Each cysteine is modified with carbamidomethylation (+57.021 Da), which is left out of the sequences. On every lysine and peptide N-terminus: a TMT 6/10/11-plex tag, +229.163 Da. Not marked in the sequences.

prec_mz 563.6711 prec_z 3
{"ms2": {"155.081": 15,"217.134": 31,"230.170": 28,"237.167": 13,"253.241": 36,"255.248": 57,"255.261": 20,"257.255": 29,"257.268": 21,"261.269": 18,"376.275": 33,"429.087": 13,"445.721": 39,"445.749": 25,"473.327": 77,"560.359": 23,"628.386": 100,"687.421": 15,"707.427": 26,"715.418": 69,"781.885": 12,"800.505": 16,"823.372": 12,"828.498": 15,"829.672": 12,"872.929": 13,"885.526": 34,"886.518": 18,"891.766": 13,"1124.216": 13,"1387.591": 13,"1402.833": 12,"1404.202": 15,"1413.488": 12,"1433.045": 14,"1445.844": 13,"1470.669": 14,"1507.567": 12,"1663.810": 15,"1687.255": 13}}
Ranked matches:
1) LGLDSLGPFSPK (secure)
PTMs: only the fixed ones | Molecular formula: C73[13C]8H131N15[15N]2O21 | Calculated mass: 1687.9915 Da | Error: +0.0 ppm | Explained intensity: 46% | Backbone bonds with an ion: 8 of 11 | Observed mass: 1687.991 Da | Order taken from the database: L1-D4
Peaks accounted for:
ion	m/z
y1	376.275
y2	473.327
y2²⁺	237.167
y3	560.359
y4	707.427
b4	628.386
b5	715.418
b6	828.498
b7	885.526
a5	687.421
a6	800.505
tag ion	230.170

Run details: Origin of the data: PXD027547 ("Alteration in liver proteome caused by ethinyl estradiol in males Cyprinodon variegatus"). The sample derives from Cyprinodon variegatus. Recorded for this sample: run type: fraction series; material: liver; sex: male; TMT mix: 5 ethinyl estradiol 100 ng/L pools and 5 solvent control (DMSO) pools; time: 7 days exposure. The peptides come from proteins digested with trypsin. Acquisition was done on LTQ Orbitrap Elite.